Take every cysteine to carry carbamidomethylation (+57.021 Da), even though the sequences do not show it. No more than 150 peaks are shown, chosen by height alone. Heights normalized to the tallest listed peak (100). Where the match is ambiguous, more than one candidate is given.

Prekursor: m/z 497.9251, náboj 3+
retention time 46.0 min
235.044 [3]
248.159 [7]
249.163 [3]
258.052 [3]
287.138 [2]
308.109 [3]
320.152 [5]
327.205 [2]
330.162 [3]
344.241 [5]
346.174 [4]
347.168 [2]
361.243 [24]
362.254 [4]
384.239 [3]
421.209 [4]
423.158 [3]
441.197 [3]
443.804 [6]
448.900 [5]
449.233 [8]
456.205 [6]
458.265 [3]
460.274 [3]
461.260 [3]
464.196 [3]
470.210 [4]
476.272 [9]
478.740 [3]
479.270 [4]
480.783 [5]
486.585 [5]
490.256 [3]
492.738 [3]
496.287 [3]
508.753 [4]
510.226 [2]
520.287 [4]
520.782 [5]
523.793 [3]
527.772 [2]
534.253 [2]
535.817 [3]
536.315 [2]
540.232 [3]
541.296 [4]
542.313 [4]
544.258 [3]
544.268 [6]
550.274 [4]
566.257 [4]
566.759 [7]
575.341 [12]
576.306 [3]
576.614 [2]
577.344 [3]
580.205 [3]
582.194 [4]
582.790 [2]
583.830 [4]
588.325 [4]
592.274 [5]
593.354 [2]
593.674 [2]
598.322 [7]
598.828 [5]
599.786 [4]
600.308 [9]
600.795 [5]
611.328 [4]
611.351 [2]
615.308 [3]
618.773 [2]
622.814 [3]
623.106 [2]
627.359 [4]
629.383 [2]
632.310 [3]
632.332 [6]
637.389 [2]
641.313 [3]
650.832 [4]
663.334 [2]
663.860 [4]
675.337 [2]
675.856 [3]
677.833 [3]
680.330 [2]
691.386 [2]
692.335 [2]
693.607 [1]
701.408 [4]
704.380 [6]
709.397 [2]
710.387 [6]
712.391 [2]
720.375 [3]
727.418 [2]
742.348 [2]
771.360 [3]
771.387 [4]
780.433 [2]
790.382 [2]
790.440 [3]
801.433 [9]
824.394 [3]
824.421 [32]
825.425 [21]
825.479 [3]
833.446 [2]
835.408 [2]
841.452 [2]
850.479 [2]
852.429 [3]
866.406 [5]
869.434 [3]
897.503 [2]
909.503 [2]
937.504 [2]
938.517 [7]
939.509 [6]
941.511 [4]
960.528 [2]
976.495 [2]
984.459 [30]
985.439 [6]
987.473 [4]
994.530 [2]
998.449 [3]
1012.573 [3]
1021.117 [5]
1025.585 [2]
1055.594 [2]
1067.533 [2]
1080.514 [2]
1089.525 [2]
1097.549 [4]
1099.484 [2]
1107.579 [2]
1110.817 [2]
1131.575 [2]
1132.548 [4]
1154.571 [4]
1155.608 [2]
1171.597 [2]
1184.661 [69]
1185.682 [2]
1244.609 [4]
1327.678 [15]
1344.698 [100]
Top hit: FCNLRPEVDITK (confidence 99%)
Mods: only the fixed ones
Formula: C65H106N18O20S
Calculated monoisotopic mass: 1490.7551 Da
Mass error: -1.1 ppm
Explained intensity: 40%
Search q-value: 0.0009
Neutral mass: 1490.753 Da
Matched peaks: y2 248.159 | y2 isotope 249.163 | b2 308.109 | b5²⁺ 346.174 | y3 361.243 | int. PEVD 441.197 | y11³⁺ 448.900 | y4-H2O 458.265 | y4 476.272 | y8²⁺ 479.270 | int. LRPE 496.287 | b8²⁺ 508.753 | y9²⁺ 535.817 | y9²⁺ isotope 536.315 | int. CNLR 544.268 | b9²⁺ 566.257 | y5 575.341 | y10-H2O²⁺ 583.830 | b10²⁺ 622.814 | y6 704.380 | b6-NH3 771.360 | y7 801.433 | y8-H2O 939.509 | y10 1184.661 | b10 1244.609 | y11-NH3 1327.678 | y11 1344.698

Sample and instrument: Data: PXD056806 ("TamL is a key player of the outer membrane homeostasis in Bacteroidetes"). The sample was sourced from Flavobacterium johnsoniae. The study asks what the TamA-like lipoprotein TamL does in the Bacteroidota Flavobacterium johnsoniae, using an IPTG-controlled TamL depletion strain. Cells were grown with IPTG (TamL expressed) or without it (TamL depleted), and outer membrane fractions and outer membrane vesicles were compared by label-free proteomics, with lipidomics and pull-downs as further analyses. Sample conditions: medium: CYE medium. Proteins were digested with trypsin. The instrument was timsTOF Pro.